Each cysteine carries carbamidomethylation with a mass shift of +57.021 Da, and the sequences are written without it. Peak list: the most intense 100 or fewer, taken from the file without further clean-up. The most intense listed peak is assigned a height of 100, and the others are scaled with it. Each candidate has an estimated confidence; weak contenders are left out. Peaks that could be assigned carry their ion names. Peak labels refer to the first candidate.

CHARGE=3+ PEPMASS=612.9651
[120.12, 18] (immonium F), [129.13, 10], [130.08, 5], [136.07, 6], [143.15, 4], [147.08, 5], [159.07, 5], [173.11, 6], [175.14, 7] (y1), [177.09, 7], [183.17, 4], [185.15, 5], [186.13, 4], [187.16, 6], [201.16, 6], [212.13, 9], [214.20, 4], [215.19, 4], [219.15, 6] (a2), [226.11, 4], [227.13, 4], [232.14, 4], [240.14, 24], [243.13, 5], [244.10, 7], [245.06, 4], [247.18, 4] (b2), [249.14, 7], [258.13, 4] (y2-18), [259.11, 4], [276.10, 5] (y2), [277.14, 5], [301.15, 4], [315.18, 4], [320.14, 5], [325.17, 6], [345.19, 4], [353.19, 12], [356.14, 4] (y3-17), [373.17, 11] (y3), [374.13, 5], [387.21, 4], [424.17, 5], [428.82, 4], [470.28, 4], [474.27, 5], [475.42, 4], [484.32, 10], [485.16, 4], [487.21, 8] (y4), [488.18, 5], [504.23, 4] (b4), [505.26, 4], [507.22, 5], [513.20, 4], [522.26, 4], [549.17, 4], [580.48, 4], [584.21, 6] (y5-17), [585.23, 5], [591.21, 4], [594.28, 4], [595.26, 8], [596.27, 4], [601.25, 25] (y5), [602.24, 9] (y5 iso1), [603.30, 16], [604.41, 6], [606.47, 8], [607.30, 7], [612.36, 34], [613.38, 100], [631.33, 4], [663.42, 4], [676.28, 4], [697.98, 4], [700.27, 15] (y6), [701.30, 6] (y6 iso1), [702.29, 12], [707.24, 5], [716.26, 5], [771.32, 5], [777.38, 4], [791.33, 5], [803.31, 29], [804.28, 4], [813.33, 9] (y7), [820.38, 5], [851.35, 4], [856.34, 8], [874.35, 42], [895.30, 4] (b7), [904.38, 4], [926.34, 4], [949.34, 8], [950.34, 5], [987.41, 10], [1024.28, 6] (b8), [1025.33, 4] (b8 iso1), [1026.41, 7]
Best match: VFEQFDEELVNNPTR (confidence 0.99)
Mods: none
Elemental formula: C81H121N21O28
Theoretical neutral mass: 1835.8690 Da
Mass error: +2.4 ppm
Bonds covered: 10 of 14
Precursor neutral mass: 1835.873 Da
Order not fixed by the main ion series: V1-F2, E3-Q4, F5-E7

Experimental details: Sample source (organism): Exaiptasia diaphana. Sample details: material: host tissue fraction (symbionts removed). The peptides result from digestion with trypsin. Spectra from Orbitrap Fusion Lumos, fragmentation method HCD. MS2 resolution: low (0.5 m/z tolerance).